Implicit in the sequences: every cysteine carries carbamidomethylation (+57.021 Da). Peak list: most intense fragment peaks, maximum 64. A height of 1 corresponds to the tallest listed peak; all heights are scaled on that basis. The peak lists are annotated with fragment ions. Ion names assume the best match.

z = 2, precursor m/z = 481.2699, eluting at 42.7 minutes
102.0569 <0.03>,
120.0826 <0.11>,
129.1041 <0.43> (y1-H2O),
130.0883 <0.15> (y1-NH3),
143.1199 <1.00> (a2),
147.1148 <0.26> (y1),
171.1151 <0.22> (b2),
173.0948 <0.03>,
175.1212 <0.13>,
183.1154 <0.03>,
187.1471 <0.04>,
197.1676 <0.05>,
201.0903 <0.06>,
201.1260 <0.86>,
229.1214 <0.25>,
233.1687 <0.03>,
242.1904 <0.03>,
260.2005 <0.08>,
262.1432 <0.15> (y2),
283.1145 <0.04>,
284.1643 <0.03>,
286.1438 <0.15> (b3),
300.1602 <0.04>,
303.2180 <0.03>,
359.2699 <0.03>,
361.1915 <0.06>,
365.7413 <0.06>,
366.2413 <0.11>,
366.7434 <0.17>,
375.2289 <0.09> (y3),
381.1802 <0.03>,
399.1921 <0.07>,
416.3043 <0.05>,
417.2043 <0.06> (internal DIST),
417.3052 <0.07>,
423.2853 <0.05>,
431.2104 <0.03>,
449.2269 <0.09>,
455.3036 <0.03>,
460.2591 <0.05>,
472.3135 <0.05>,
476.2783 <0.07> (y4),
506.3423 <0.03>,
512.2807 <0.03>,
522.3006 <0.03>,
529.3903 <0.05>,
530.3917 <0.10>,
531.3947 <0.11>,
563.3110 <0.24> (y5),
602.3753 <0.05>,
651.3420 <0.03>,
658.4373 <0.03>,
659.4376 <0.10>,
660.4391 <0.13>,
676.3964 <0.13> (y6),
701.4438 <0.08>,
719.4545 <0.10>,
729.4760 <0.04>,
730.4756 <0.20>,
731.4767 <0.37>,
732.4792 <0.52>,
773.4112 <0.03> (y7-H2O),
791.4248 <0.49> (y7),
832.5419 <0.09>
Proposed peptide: GIDISTLDK
Confidence in the match: 0.99
Modified residues: none
Elemental formula: C41H72N10O16
Explained intensity: 41%
Cleavages seen: 7 of 8
Protein: Pyridoxal 5'-phosphate synthase subunit PdxS (pdxS, A0AAW8R5G0)
Protein's organism: Carnobacterium divergens
Precursor neutral mass: 960.525 Da
Order taken from the database: G1-I2
Likely interfering peptide: KLNVFVIK (2+), giving b2 242.1904, y2 260.2005, y3 359.2699, b4 455.3036, y4 506.3423, b5 602.3753, b6 701.4438, y6 719.4545, y7 832.5419

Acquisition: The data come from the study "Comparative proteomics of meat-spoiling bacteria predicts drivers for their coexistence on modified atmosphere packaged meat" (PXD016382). Sample conditions: material: bacterial cells; medium: meat simulation medium; time: exponential growth phase. Proteins were subjected to digestion with trypsin. The fragmentation method was HCD, and the measurements were made on Q Exactive HF-X.